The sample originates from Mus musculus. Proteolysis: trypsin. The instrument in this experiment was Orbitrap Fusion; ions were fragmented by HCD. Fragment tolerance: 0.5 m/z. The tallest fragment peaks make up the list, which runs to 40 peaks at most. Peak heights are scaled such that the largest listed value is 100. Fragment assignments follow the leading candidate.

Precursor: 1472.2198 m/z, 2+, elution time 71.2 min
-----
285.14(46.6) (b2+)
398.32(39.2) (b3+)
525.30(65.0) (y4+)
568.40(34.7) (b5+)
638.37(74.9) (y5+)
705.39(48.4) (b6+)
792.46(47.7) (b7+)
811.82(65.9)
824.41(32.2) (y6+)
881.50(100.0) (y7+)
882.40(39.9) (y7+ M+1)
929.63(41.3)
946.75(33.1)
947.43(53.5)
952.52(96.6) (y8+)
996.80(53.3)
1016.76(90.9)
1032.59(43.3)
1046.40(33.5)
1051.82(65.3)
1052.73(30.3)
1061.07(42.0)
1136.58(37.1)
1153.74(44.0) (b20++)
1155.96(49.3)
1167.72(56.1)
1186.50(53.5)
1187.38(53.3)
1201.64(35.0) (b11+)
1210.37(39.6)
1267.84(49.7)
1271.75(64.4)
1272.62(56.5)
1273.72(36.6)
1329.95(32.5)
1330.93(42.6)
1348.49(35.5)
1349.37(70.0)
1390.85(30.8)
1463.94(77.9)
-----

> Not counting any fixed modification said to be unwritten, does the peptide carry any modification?
No, none.

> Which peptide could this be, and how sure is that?
1. HFLLGHSHGTNWVEYNVAGWLNYTK	99%

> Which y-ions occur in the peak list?
y4, y5, y6, y7 and y8.